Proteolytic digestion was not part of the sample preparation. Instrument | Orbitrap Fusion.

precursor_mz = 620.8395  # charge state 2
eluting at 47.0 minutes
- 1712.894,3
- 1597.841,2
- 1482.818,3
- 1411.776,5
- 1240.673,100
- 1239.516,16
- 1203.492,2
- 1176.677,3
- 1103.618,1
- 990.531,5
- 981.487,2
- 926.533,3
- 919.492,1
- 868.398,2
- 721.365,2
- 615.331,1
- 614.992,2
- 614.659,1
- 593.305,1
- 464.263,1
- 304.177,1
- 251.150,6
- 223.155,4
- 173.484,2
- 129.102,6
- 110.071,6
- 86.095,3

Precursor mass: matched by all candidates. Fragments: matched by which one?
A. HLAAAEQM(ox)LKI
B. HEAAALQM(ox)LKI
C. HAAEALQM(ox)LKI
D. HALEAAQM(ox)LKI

Option A.

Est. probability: 99%
Peak identities: 919.492 = y(8); 990.531 = y(9); 1103.618 = y(10); 251.150 = b(2); 464.263 = b(5); 593.305 = b(6); 721.365 = b(7); 868.398 = b(8); 981.487 = b(9); 926.533 = y(9)-CH4SO; 304.177 = b(3)-H2O; 223.155 = a(2); 1240.673 = precursor; 86.095 = imm(L/I); 110.071 = imm(H)